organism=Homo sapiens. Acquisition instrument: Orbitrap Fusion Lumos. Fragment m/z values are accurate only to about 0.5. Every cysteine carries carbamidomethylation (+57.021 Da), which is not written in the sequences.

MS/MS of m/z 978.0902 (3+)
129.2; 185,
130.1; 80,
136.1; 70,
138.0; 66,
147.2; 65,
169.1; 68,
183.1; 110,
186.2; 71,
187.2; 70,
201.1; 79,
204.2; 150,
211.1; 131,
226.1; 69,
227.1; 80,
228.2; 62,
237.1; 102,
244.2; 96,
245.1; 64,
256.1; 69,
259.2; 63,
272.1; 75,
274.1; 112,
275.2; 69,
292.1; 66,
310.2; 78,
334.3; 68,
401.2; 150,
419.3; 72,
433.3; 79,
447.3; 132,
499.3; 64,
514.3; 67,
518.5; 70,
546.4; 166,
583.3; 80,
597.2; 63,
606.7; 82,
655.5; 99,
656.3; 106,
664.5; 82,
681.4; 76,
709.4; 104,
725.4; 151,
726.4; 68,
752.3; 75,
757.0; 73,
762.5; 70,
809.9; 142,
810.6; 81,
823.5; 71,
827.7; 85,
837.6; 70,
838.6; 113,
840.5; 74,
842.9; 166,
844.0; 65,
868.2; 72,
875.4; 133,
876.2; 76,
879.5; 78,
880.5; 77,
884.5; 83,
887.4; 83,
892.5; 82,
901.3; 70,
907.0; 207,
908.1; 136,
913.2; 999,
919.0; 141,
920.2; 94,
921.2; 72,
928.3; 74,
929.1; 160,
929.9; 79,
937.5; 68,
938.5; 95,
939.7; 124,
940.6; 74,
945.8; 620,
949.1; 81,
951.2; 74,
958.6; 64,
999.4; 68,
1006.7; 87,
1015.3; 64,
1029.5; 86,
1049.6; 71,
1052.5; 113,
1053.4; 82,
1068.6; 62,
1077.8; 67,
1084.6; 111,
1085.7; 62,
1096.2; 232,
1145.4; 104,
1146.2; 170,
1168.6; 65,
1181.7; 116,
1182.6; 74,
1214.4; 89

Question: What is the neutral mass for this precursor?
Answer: (m/z − 1.00728) × 3 = 2931.249 Da.

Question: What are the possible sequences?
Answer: LPVHVYEVDEEVDKDEDAAS(ph)LGS(ph)QK
Probability: 99%

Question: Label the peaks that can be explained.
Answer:
  945.8 precursor-H3PO4 3+
  546.4 b5
  401.2 y4-H3PO4
  447.3 b4
  211.1 b2
  1181.7 b10
  838.6 b7
  1052.5 b9
  183.1 a2
  709.4 b6
  938.5 y9-H3PO4
  1006.7 b17 2+
  884.5 b15 2+
  1053.4 b9 M+1
  949.1 b16 2+
  583.3 y10 2+
  310.2 b3
  752.3 y7-H3PO4
  823.5 y8-H3PO4
  136.1 Imm-Y
  937.5 b8
  514.3 y5-H3PO4
  1168.6 b21-H3PO4 2+
  147.2 y1
  499.3 y4